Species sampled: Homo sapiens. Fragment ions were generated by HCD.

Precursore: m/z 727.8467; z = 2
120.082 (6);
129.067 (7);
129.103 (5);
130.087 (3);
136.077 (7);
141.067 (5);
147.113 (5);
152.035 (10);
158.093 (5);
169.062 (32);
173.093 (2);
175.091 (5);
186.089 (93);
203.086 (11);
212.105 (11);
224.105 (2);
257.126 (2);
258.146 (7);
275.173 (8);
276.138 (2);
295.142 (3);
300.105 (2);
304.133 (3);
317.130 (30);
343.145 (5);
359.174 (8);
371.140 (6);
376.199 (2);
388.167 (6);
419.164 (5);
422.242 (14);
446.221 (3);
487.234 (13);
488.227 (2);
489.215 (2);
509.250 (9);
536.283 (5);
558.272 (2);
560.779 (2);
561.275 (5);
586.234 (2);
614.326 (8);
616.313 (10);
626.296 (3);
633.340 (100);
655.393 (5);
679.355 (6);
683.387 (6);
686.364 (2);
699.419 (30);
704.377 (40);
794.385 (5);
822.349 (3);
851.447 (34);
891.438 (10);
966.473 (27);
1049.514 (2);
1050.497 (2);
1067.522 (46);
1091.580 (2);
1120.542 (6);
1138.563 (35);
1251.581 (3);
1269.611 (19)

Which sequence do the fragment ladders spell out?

The neutral mass is 1453.679 Da for the 2+ precursor at m/z 727.8467.

y series, read from the C-terminus, beginning at water plus a proton (19.018):
y1 147.113: +128.095 = K
y2 275.173: +128.060 = Q
y3 422.242: +147.069 = F
y4 536.283: +114.041 = N
y5 633.340: +97.057 = P
y6 704.377: +71.037 = A
y7 851.447: +147.070 = F
y8 966.473: +115.026 = D
y9 1067.522: +101.049 = T
y10 1138.563: +71.041 = A
y11 1269.611: +131.048 = M
Beyond the last y ion, up to the whole peptide (MH+): 185.08 = a gap that may be A + N, or G + Q (this step gives no order)

b series, reading in from the N-terminus, initial value a proton (1.007):
b2 186.089: +185.082 = a gap that may be A + N, or G + Q (this step gives no order)
b3 317.130: +131.041 = M
b4 388.167: +71.037 = A
b5 489.215: +101.048 = T
b ion 822.349: +333.134 = a gap that may be F + W, or M(+15.99) + W (this step gives no order)

These steps get as far as (185.082 Da)MATDFAPNFQK, leaving the gaps open.

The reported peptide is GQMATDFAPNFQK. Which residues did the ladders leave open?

The gap of 185.082 is GQ, calculated 185.080.
Its calculated mass is 1453.666 Da, and the precursor gives 1453.679.

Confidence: 99%
Explained peaks: y1+ +K = 147.113; y2+ +Q = 275.173; y3+ +F = 422.242; y4+ +N = 536.283; y5+ +P = 633.340; y6+ +A = 704.377; y7+ +F = 851.447; y8+ +D = 966.473; y9+ +T = 1067.522; y10+ +A = 1138.563; y11+ +M = 1269.611; b2+ +GQ = 186.089; b3+ +M = 317.130; b4+ +A = 388.167; b5+ +T = 489.215; b8+ +DFA = 822.349; y1-H2O+ = 129.103; y1-NH3+ = 130.087; y2-NH3+ = 258.146; y5-NH3+ = 616.313; y9-H2O+ = 1049.514; y9-NH3+ = 1050.497; y10-H2O+ = 1120.542; y10-H2O++ = 560.779; y10-NH3++ = 561.275; y11-H2O+ = 1251.581; y11-H2O++ = 626.296; b2-NH3+ = 169.062; b3-NH3+ = 300.105; b4-NH3+ = 371.140; b6-H2O+ = 586.234; a2+ = 158.093; int(AT) = 173.093; int(MA-CO) = 175.091; int(MA) = 203.086; int(PN) = 212.105; int(FQ) = 276.138; int(MAT) = 304.133; int(PNF) = 359.174; int(MATD) = 419.164; int(PNFQ) = 487.234; Imm-F = 120.082